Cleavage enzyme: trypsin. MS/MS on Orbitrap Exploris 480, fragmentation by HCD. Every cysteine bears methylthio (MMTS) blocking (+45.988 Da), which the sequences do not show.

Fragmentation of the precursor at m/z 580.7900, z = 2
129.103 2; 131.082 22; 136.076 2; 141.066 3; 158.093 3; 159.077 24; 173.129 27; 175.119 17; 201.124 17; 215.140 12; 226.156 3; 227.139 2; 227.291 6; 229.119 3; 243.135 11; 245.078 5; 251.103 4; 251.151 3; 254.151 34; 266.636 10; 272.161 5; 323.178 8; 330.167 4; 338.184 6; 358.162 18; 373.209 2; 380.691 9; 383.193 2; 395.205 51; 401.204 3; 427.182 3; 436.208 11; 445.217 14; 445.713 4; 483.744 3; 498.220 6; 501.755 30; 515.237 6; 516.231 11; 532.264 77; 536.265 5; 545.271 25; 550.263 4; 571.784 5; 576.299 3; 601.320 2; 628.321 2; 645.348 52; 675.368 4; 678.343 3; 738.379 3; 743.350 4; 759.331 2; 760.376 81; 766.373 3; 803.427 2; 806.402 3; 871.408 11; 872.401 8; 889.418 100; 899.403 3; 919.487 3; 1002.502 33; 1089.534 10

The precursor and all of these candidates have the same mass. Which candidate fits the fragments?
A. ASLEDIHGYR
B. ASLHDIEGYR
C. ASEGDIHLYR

ASLEDIHGYR, candidate A.

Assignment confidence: 0.99
Assignments: 175.119 y1+, 338.184 y2+, 395.205 y3+, 532.264 y4+, 645.348 y5+, 323.178 y5++, 760.376 y6+, 380.691 y6++, 889.418 y7+, 445.217 y7++, 1002.502 y8+, 501.755 y8++, 1089.534 y9+, 545.271 y9++, 159.077 b2+, 272.161 b3+, 401.204 b4+, 516.231 b5+, 766.373 b7+, 158.093 y1-NH3+, 515.237 y4-NH3+, 628.321 y5-NH3+, 743.350 y6-NH3+, 871.408 y7-H2O+, 436.208 y7-H2O++, 536.265 y9-H2O++, 141.066 b2-H2O+, 254.151 b3-H2O+, 383.193 b4-H2O+, 498.220 b5-H2O+, 131.082 a2+, 373.209 a4+, 738.379 a7+, 571.784 p-H2O++, 173.129 internal SL-CO, 201.124 internal SL, 215.140 internal LE-CO, 229.119 internal DI, 243.135 internal LE, 245.078 internal ED, 251.151 internal IH, 330.167 internal SLE, 358.162 internal LED, 136.076 Imm-Y